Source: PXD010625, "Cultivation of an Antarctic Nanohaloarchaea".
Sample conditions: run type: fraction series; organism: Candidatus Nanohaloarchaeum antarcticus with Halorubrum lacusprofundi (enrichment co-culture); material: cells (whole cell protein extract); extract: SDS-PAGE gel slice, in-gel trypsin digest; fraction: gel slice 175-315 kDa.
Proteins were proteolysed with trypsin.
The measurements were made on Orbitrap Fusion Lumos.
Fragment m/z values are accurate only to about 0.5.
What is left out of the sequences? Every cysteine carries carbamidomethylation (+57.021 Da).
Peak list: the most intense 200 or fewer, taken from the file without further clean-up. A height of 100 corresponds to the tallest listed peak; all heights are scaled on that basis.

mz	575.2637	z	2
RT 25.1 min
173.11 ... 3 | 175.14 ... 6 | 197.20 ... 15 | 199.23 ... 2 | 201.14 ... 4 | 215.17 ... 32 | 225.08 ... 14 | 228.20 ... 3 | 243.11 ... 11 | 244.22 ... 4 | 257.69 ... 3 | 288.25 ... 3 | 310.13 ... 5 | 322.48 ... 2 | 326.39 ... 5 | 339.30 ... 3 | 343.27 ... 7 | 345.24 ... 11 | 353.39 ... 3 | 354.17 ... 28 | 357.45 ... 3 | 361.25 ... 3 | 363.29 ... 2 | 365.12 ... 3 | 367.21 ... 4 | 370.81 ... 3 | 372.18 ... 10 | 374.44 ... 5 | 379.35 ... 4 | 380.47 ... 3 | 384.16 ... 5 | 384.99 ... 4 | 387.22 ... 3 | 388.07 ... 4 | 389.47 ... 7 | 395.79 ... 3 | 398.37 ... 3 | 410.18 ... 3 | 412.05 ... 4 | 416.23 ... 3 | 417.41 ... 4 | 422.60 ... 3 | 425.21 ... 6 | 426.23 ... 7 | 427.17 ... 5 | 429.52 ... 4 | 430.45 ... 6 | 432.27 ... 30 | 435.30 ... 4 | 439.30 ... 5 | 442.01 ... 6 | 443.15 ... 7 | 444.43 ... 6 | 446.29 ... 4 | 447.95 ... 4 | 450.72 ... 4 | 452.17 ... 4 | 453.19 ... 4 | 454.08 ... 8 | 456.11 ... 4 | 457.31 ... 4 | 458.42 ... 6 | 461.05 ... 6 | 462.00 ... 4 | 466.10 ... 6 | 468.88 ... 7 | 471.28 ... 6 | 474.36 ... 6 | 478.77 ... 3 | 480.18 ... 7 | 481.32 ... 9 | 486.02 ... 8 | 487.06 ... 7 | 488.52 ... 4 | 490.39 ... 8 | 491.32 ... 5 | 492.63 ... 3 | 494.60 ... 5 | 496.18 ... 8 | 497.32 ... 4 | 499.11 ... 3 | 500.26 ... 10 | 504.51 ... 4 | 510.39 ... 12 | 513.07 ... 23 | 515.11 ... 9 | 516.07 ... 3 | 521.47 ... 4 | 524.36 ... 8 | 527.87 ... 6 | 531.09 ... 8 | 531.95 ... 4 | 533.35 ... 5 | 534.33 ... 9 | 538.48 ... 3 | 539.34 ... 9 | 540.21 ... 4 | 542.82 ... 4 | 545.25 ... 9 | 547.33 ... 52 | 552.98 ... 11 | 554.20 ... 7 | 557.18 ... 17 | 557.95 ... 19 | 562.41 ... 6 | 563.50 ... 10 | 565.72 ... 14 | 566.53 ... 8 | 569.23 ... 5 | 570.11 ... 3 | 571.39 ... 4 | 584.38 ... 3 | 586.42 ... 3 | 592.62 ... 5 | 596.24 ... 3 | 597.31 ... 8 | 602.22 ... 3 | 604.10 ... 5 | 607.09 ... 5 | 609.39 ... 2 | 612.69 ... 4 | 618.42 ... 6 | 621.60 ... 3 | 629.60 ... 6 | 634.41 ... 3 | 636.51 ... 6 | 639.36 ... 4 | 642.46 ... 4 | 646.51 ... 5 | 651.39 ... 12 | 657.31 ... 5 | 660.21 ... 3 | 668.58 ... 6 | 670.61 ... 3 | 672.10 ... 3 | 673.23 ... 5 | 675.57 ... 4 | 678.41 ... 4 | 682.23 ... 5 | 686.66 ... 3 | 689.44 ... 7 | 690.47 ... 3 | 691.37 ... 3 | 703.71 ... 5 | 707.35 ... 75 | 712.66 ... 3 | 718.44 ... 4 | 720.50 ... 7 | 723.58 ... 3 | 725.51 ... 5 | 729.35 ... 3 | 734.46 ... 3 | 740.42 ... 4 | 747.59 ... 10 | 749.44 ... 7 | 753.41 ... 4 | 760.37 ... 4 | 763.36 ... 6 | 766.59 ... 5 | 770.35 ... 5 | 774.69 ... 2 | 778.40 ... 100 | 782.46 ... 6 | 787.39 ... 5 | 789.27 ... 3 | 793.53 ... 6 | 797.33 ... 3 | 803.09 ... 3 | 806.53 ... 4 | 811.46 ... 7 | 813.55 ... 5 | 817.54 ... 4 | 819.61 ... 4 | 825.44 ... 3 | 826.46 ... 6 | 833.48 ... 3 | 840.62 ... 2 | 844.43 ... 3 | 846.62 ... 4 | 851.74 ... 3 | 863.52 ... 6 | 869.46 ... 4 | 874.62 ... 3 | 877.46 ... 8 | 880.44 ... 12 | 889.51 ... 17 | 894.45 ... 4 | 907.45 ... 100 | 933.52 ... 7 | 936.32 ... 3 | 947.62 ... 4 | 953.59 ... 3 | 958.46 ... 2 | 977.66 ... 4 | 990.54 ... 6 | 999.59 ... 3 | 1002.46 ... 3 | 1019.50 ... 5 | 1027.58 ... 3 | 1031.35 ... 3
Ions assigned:
| m/z | ion |
|---|---|
| 175.14 | y1 +R |
| 288.25 | y2 +L |
| 345.24 | y3 +G |
| 432.27 | y4 +S |
| 547.33 | y5 +D |
| 707.35 | y6 +C |
| 778.40 | y7 +A |
| 907.45 | y8 +E |
| 243.11 | b2 +EL |
| 372.18 | b3 +E |
| 889.51 | y8-H2O |
| 225.08 | b2-H2O |
| 354.17 | b3-H2O |
| 425.21 | b4-H2O |
| 215.17 | a2 |
ID: ELEACDSGLR (0.99)
Molecular formula: C45H76N14O19S
Intensity explained: 34%
Cleavages seen: 8 of 9
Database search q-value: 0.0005
Order taken from the database: E1-L2